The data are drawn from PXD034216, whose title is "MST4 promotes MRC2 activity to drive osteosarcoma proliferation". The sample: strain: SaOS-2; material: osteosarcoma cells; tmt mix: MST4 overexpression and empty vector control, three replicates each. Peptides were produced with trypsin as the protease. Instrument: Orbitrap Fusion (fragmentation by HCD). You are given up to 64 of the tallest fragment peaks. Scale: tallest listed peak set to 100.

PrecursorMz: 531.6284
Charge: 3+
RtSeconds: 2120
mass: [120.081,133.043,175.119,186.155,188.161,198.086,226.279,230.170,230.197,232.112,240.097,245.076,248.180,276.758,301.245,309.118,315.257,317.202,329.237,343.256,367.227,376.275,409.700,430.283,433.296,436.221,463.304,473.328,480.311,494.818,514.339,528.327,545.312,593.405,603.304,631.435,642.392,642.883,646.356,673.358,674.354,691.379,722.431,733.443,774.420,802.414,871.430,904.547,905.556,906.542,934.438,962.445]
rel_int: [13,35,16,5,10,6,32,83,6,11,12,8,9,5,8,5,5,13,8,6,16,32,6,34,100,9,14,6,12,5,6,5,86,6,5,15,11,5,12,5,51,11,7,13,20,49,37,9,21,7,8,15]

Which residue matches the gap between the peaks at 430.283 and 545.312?
Gap 115.029: aspartate (D), residue mass 115.027.

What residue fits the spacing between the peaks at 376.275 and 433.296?
Here the gap is 57.021, a match for glycine (G) with its residue mass of 57.021.

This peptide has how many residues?
It has 10 residues.

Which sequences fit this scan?
(+229.16)-SLDEQC(+57.02)VVGK(+229.16)
Assignment confidence: 99%

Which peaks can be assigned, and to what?
376.275 = y1 | 433.296 = y2 | 631.435 = y4 | 317.202 = b1 | 430.283 = b2 | 545.312 = b3 | 674.354 = b4 | 802.414 = b5 | 962.445 = b6 | 646.356 = a4 | 774.420 = a5 | 245.076 = internal DE | 133.043 = Imm-C(cam) | 230.170 = tag ion

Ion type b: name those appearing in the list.
b1, b2, b3, b4, b5 and b6.